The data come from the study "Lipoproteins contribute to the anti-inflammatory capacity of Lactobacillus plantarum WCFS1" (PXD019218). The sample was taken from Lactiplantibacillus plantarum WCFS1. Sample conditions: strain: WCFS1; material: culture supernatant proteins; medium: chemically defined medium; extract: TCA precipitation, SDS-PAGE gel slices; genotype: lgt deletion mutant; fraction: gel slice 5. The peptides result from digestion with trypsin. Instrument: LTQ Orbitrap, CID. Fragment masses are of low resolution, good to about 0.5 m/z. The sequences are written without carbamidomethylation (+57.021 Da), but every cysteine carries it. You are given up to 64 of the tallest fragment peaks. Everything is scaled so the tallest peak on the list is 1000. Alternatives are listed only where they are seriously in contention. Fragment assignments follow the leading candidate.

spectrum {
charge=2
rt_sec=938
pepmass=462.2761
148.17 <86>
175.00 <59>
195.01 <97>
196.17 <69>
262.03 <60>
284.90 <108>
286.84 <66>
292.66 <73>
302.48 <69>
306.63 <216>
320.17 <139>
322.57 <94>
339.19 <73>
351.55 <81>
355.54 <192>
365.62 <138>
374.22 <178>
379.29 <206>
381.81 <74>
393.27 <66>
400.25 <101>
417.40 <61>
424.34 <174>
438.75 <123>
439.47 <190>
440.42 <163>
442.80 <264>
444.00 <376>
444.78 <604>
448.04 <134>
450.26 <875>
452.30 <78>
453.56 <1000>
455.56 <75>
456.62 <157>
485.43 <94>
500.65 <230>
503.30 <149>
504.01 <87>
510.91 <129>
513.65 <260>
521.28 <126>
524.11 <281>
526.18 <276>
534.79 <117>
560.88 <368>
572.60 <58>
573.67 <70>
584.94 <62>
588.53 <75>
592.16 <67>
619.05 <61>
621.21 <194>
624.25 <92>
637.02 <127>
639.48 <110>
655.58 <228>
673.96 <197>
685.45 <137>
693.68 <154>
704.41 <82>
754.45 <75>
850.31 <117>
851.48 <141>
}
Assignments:
175.00  y1
320.17  y5++
453.56  precursor-H2O++
526.18  y4
639.48  y5
Best hit: NVAILHTR, strong
Mods: none
Calculated monoisotopic mass: 922.5348 Da
Explained intensity: 15%
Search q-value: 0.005
Source protein: Serine-type D-Ala-D-Ala carboxypeptidase (pbpX2, F9UPY0)
Species: Lactiplantibacillus plantarum
Order not shown by the fragments: N1-A3, L5-T7